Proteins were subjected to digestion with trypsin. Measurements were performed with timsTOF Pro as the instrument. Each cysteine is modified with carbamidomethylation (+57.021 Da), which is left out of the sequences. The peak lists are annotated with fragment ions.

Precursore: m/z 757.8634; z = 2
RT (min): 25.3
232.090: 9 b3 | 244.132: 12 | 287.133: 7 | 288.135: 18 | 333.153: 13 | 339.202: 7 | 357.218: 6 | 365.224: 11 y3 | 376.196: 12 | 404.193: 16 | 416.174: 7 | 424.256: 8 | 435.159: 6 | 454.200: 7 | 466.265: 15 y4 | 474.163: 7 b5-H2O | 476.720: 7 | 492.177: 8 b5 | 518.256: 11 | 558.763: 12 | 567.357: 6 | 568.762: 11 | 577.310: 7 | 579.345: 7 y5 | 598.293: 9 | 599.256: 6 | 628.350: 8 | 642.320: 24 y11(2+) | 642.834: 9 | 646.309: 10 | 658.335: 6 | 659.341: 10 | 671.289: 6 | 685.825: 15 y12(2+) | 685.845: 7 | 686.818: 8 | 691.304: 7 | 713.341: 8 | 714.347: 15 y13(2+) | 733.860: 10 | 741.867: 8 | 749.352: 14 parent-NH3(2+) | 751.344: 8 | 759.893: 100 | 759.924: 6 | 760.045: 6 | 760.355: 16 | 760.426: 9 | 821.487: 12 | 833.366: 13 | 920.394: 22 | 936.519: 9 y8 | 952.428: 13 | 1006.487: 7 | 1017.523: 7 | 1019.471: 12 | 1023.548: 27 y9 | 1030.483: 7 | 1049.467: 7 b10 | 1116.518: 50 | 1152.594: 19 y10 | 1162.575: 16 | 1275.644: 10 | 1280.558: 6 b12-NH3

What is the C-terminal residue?
It is lysine (K).

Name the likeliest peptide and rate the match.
{"SGSMESNDKLTFAK": 0.99}

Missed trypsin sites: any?
1 found, after K9.

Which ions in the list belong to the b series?
b3, b5 and b10.